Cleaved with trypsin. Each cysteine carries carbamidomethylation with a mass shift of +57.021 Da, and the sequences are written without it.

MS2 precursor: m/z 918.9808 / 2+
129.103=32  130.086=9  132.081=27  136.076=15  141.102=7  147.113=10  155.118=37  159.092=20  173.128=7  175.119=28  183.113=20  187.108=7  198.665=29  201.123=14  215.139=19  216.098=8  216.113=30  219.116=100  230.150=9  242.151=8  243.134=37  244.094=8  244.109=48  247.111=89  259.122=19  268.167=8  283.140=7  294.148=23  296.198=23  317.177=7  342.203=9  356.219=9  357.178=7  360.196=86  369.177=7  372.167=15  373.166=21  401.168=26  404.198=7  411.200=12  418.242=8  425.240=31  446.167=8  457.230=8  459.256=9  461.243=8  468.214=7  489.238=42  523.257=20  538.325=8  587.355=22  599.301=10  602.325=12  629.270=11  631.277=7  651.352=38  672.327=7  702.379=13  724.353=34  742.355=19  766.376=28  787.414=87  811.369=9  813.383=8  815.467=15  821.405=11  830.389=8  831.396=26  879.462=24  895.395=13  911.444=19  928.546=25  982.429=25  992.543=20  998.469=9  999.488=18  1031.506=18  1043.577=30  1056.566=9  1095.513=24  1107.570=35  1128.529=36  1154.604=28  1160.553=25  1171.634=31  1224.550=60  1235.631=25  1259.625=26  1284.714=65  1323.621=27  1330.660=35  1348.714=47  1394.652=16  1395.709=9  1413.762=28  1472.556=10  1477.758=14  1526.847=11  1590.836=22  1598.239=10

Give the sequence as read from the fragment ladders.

With a charge of 2+, the precursor at m/z 918.9808 amounts to 1835.947 Da as a neutral molecule.

From a start of water plus a proton (19.018), the y ions read from the C-terminal end:
y1 147.113: +128.095 = K
y2 294.148: +147.035 = M(+15.99)
y4 523.257: +229.109 = possibly Q + T (order not shown)
y5 651.352: +128.095 = K
y6 766.376: +115.024 = D
y7 879.462: +113.086 = L/I
y8 992.543: +113.081 = L/I
y9 1107.570: +115.027 = D
y10 1235.631: +128.061 = Q
y11 1348.714: +113.083 = L/I
y12 1477.758: +129.044 = E
y13 1590.836: +113.078 = L/I
The whole peptide (MH+) lies 246.12 above the last y ion, matching possibly F + V, or M(+15.99) + V (order not shown)

b series | from N-terminus | start H+ (1.007):
b2 247.111: +246.104 = possibly M(+15.99) + V (order not shown)
b3 360.196: +113.085 = L/I
b4 489.238: +129.042 = E
b5 602.325: +113.087 = L/I

What the steps support is [gap 246.104]LELQDLLDK[gap 229.109]M(ox)K; they leave the rest open. Read L as L or I.

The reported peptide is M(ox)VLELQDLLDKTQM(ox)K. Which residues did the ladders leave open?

246.104 = M(ox)V (calculated 246.104)
229.109 = TQ (calculated 229.106)
Whole peptide: calculated 1835.937 Da, measured 1835.947.

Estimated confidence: 99%
Ions assigned:
| m/z | ion |
|---|---|
| 147.113 | y(1) |
| 294.148 | y(2) |
| 523.257 | y(4) |
| 651.352 | y(5) |
| 766.376 | y(6) |
| 879.462 | y(7) |
| 992.543 | y(8) |
| 1107.570 | y(9) |
| 1235.631 | y(10) |
| 1348.714 | y(11) |
| 1477.758 | y(12) |
| 1590.836 | y(13) |
| 247.111 | b(2) |
| 360.196 | b(3) |
| 489.238 | b(4) |
| 602.325 | b(5) |
| 129.103 | y(1)-H2O |
| 130.086 | y(1)-NH3 |
| 230.150 | y(2)-CH4SO |
| 404.198 | y(3)-H2O |
| 459.256 | y(4)-CH4SO |
| 587.355 | y(5)-CH4SO |
| 702.379 | y(6)-CH4SO |
| 815.467 | y(7)-CH4SO |
| 928.546 | y(8)-CH4SO |
| 1043.577 | y(9)-CH4SO |
| 1171.634 | y(10)-CH4SO |
| 1284.714 | y(11)-CH4SO |
| 1413.762 | y(12)-CH4SO |
| 1526.847 | y(13)-CH4SO |
| 787.414 | y(13)-NH3^2 |
| 183.113 | b(2)-CH4SO |
| 296.198 | b(3)-CH4SO |
| 425.240 | b(4)-CH4SO |
| 538.325 | b(5)-CH4SO |
| 219.116 | a(2) |
| 461.243 | a(4) |
| 342.203 | internal VLE |
| 356.219 | internal LEL |
| 357.178 | internal LQD |
| 457.230 | internal DLLD |
Likely interfering peptide: AYHEQLSVAEITNACFEPANQMVK, charge 3, m/z 917.43; its peaks: b(3) 372.167, b(5) 629.270, b(6) 742.355, b(9) 999.488, b(10) 1128.529